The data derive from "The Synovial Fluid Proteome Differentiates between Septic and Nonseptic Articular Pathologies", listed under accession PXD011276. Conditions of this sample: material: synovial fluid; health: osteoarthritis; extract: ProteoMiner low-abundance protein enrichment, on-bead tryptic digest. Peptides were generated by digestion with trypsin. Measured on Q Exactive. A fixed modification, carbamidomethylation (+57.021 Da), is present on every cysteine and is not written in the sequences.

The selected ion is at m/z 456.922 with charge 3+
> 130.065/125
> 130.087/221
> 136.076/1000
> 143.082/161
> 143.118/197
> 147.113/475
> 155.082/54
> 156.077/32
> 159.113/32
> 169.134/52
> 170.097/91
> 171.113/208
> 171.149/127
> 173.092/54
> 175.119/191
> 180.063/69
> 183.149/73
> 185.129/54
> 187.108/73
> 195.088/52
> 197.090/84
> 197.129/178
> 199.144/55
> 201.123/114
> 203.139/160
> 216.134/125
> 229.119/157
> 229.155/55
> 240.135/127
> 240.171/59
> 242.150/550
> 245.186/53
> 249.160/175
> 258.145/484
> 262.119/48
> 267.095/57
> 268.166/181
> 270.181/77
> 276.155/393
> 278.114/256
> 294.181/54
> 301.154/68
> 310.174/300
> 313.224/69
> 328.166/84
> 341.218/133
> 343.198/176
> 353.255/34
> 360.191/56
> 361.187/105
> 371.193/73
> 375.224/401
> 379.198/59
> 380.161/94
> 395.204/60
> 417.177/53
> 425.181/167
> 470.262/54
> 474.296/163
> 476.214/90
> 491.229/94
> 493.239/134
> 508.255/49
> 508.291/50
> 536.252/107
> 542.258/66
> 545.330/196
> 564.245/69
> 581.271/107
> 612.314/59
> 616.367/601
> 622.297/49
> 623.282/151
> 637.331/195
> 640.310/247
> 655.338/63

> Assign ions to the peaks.
147.113  y1
276.155  y2
375.224  y3
474.296  y4
545.330  y5
616.367  y6
216.134  b2
379.198  b3
493.239  b4
640.310  b5
130.087  y1-NH3
258.145  y2-H2O
361.187  b3-H2O
476.214  b4-NH3
622.297  b5-H2O
623.282  b5-NH3
612.314  a5
143.082  int. AA
143.118  int. AV-CO
171.113  int. AV
171.149  int. VV-CO
185.129  int. IA
199.144  int. VV
201.123  int. VE-CO
229.119  int. VE
242.150  int. AAV
262.119  int. NF
270.181  int. AVV
278.114  int. YN
341.218  int. AAVV
425.181  int. YNF
136.076  Imm-Y

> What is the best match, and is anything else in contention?
SKYNFIAAVVEK
Match confidence: 99%
Other contenders: n/a

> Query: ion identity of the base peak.
The m/z 136.076 peak is Imm-Y, meaning the immonium ion of tyrosine.

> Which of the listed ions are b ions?
b2, b3, b4 and b5.

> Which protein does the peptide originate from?
HtrA serine peptidase 4 (HTRA4, F6QQ32), residues 170 to 181.